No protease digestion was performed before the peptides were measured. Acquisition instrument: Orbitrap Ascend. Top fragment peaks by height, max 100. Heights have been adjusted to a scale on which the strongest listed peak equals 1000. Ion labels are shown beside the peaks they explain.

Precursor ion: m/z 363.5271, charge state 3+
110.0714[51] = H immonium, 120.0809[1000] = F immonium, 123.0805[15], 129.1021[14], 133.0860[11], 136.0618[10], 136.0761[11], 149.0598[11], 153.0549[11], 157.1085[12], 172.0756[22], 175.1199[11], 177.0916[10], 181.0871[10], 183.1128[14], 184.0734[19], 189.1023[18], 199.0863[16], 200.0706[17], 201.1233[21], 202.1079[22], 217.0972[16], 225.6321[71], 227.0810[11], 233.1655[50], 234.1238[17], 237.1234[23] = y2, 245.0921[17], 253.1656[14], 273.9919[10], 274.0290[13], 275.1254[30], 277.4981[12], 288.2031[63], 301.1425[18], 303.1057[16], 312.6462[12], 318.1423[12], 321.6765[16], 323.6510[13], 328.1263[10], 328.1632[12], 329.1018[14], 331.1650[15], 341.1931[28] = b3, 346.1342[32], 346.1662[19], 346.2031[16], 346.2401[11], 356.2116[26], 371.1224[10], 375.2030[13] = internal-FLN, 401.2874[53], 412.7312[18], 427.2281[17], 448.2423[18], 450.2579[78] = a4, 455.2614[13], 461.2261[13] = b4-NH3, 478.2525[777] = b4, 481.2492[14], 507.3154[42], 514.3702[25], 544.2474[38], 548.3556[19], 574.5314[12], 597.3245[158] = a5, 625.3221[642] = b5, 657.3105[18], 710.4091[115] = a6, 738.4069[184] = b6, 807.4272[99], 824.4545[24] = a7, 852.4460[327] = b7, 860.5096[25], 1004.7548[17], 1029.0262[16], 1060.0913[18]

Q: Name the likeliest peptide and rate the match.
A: {"RPSHFLNFA": 0.98}

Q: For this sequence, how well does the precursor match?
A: m/z calculated: 363.5260. Resulting error: +2.9 ppm.

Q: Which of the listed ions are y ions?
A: y2.

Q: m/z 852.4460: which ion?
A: The peak at m/z 852.4460 is the ion b7, which here means the first 7 residues (RPSHFLN), charge 1+.

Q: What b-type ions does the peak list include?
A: b3, b4, b5, b6 and b7.